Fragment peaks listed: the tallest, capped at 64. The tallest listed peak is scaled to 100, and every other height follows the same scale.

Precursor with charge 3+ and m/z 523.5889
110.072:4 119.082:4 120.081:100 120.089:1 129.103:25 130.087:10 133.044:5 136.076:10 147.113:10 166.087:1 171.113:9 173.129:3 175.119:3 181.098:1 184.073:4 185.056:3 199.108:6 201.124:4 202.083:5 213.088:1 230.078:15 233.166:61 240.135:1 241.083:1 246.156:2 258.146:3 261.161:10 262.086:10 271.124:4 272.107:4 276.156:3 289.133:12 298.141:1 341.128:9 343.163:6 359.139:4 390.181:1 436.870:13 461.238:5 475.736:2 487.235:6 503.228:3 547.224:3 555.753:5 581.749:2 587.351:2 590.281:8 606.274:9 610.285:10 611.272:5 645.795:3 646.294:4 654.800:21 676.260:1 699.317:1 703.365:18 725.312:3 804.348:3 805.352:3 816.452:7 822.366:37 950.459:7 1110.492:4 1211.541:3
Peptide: FLPTC(cam)KPDGNYEK 99%
Mods: carbamidomethylation on C5 | Chemical formula: C70H105N17O22S | Calculated monoisotopic mass: 1567.7341 Da | Cleavages seen: 9 of 12 | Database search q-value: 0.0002 | Protein: Thyroglobulin type-1 domain-containing protein (NEMVEDRAFT_v1g113598, A7SCV6) | Location: 144-156 | Residues whose order the peaks leave open: F1-L2, G9-Y11
Peak assignments:
mz,ion
120.081,Imm-F
233.166,a2
822.366,y7
129.103,y1-H2O
654.800,y11^2
436.870,y11^3
289.133,int(C(cam)K)
147.113,y1
261.161,b2
136.076,Imm-Y
262.086,int(TC(cam))
130.087,y1-NH3
610.285,y5
606.274,y10^2
171.113,int(PT-CO)
341.128,int(PTC(cam)-H2O)
950.459,y8
199.108,int(PT)
487.235,int(PTC(cam)K)
555.753,y9^2
133.044,Imm-C(cam)
359.139,int(PTC(cam))
1110.492,y9
646.294,y11-H2O^2+i
258.146,y2-H2O
645.795,y11-H2O^2
725.312,y6
1211.541,y10
276.156,y2
804.348,y7-H2O
475.736,y8^2
181.098,int(PT-H2O)
699.317,int(PTC(cam)KPD)
390.181,int(TC(cam)K)
213.088,int(PD)
676.260,int(PDGNYE)

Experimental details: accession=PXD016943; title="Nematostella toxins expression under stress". The sample was prepared from Nematostella vectensis. The sample: material: whole polyps (3 females pooled); strain: North Carolina population; treatment: control (20 °C, normal conditions). Proteins were proteolysed with trypsin. Acquisition: HCD on Q Exactive.